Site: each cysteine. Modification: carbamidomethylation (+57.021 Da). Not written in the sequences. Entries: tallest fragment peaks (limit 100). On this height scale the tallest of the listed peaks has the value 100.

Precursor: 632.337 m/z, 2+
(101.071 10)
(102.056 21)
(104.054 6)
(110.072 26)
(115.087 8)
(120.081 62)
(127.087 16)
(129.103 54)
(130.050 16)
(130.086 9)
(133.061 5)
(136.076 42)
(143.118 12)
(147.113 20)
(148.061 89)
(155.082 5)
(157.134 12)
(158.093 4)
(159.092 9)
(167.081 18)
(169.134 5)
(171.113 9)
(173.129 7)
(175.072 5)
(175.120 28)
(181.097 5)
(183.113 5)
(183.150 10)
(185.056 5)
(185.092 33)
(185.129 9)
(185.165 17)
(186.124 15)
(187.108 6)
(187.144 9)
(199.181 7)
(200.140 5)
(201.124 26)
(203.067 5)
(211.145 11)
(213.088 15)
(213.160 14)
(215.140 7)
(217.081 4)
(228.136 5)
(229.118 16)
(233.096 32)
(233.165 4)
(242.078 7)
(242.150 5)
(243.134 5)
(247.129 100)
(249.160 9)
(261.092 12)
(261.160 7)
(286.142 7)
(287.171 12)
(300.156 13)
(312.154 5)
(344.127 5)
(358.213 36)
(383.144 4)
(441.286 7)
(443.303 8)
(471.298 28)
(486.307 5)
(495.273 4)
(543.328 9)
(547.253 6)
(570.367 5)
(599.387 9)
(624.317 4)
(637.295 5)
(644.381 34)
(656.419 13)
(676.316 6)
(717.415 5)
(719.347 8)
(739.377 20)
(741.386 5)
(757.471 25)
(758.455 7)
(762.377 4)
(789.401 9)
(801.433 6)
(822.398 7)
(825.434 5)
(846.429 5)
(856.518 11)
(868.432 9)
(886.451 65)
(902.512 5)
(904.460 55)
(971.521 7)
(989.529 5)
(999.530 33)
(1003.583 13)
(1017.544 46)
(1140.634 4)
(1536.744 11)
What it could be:
1) EMTGKPLFIVE | very strong, 99%
Monoisotopic mass: 1262.6581 Da
Backbone bonds with an ion: 5 of 10
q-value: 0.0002
Neutral mass: 1262.659 Da
Order taken from the database: E1-M2, T3-K5, P6-F8
Annotation:
148.061,y1
247.129,y2
717.415,y6
1003.583,y9
261.092,b2
547.253,b5
904.460,b8
1017.544,b9
130.050,y1-H2O
229.118,y2-H2O
344.127,b3-H2O
739.377,b7-H2O
886.451,b8-H2O
999.530,b9-H2O
102.056,a1
233.096,a2
287.171,TGK internal
358.213,PLF internal
471.298,PLFI internal
486.307,KPLF internal
570.367,PLFIV internal
104.054,M immonium
120.081,F immonium

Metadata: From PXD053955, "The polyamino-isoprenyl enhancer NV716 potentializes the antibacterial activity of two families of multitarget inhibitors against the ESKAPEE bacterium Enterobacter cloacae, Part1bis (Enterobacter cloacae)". The sample originates from Enterobacter cloacae. The proteins underwent trypsin digestion. What were the spectra measured on? Q Exactive Plus. Fragments with a clear isotope pattern were recalculated as singly charged ions.